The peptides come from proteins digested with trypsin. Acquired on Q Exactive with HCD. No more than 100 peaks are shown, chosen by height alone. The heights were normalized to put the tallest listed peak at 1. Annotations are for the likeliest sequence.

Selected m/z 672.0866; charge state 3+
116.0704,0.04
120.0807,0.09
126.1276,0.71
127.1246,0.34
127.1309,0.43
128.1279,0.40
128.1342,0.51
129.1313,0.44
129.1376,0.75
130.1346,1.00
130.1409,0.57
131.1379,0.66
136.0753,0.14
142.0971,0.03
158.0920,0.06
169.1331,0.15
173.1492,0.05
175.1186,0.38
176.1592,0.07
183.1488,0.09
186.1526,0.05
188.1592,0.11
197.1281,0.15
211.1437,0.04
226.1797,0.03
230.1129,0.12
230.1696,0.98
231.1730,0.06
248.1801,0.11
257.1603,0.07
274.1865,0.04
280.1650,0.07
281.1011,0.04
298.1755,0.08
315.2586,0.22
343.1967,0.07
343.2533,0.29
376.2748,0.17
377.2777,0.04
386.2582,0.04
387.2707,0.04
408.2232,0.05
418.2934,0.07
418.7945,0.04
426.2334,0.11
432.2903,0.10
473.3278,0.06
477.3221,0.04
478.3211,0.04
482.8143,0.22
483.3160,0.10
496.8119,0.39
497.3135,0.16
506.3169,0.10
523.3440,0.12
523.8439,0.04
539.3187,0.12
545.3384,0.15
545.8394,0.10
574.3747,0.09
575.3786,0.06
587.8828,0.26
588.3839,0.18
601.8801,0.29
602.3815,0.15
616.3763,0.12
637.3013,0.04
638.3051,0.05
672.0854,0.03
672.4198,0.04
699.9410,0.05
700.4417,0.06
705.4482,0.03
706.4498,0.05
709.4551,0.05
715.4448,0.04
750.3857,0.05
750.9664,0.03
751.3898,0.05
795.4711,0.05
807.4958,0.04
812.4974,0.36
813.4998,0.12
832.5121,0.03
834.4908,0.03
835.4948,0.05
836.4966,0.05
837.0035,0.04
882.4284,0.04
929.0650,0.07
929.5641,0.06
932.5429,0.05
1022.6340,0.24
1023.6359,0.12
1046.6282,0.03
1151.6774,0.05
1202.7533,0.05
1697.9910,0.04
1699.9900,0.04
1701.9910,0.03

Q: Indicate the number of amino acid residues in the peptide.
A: The peptide is 13 residues long.

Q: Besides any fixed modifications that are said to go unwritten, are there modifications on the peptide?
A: Yes. Modification entry: a TMT 6/10/11-plex tag on the N-terminus and a TMT 6/10/11-plex tag on K3.

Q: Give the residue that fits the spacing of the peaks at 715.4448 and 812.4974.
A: Gap: 97.0526 | Match: proline (P) | Residue mass: 97.0528

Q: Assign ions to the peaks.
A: y1 at 175.1186, y2 at 274.1865, y3 at 387.2707, y5 at 616.3763, y6 at 715.4448, y7 at 812.4974, y9 at 1022.6340, y10 at 1151.6774, y12 2+ at 836.4966, b1 at 343.2533, b2 at 506.3169, b3 2+ at 432.2903, b4 2+ at 496.8119, b5 2+ at 545.3384, b6 at 1202.7533, b6 2+ at 601.8801, b8 2+ at 699.9410, y1-NH3 at 158.0920, y2-NH3 at 257.1603, y7-NH3 at 795.4711, a1 at 315.2586, p 3+ at 672.0854, int PVT-H2O at 280.1650, int PVT at 298.1755, int TQL at 343.1967, int PVTQ at 426.2334, int PVTQL at 539.3187, Imm-Y at 136.0753, cleaved tag at 230.1696, tag reporter at 126.1276, tag reporter at 127.1246, tag reporter at 127.1309, tag reporter at 128.1279, tag reporter at 128.1342, tag reporter at 129.1313, tag reporter at 129.1376, tag reporter at 130.1346, tag reporter at 130.1409, tag reporter at 131.1379, cleaved tag 13C at 231.1730, b4 2+ 13C at 497.3135, b5 2+ 13C at 545.8394, b6 2+ 13C at 602.3815, p 3+ 13C at 672.4198, b8 2+ 13C at 700.4417, y7 13C at 813.4998, y12 2+ 13C at 837.0035, y9 13C at 1023.6359

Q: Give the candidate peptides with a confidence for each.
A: (+229.16)-LYK(+229.16)EPIPVTQLVR [very strong]

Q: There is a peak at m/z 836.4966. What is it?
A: The peak at m/z 836.4966 comes from y12 2+, that is, the last 12 residues (YKEPIPVTQLVR), charge 2+.

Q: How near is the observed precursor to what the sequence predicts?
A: The deviation from the calculated m/z of 672.0870 is -0.6 ppm.

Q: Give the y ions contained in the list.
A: y1, y2, y3, y5, y6, y7, y9, y10 and y12.